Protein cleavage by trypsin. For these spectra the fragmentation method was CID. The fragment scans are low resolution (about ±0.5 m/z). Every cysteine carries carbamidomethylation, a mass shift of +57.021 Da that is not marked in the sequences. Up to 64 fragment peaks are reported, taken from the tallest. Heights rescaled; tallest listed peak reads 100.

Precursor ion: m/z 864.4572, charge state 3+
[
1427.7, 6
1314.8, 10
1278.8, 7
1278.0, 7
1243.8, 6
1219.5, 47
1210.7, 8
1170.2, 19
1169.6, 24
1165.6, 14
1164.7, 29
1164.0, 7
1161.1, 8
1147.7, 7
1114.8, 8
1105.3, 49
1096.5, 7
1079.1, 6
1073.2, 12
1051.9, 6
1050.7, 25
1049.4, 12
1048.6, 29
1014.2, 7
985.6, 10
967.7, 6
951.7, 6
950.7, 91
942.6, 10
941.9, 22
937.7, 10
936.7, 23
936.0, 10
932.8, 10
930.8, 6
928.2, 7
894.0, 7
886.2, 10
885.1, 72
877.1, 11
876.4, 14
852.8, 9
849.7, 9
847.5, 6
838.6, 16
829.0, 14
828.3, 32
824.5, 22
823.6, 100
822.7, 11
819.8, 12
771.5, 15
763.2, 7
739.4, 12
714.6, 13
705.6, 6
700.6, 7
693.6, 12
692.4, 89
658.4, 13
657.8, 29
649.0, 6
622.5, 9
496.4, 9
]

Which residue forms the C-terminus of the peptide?
Lysine, K.

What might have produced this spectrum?
SGR[Label:13C(6)15N(4)]DALEVFEEAINNIMPVLEVK[Label:13C(6)15N(2)] (99%)

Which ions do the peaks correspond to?
823.6 [y(7)+] | 950.7 [b(17)++] | 692.4 [y(6)+] | 885.1 [b(16)++] | 1105.3 [b(20)++] | 1219.5 [b(22)++] | 828.3 [b(15)++] | 1164.7 [y(10)+] | 657.8 [b(12)++] | 1050.7 [y(9)+] | 1169.6 [b(21)++] | 936.7 [y(8)+] | 824.5 [y(7)+ M+1] | 838.6 [b(8)+] | 771.5 [b(14)++] | 1165.6 [y(10)+ M+1] | 714.6 [b(13)++] | 693.6 [y(6)+ M+1] | 739.4 [b(7)+ or y(13)++] | 1314.8 [b(12)+] | 937.7 [y(8)+ M+1] | 985.6 [b(9)+] | 622.5 [b(11)++] | 496.4 [y(4)+] | 1147.7 [y(10)-NH3+] | 1278.0 [y(11)+] | 1051.9 [y(9)+ M+1] | 705.6 [b(13)-H2O++] | 649.0 [b(12)-H2O++] | 1427.7 [b(13)+]

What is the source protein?
Small ribosomal subunit protein uS7 (rpsG, A6QEJ8), residues 54 to 76.

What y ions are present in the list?
y4, y6, y7, y8, y9, y10 and y11.

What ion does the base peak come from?
m/z 823.6 represents y(7)+, namely the last 7 residues (MPVLEVK), charge 1+.

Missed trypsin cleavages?
Count: 0.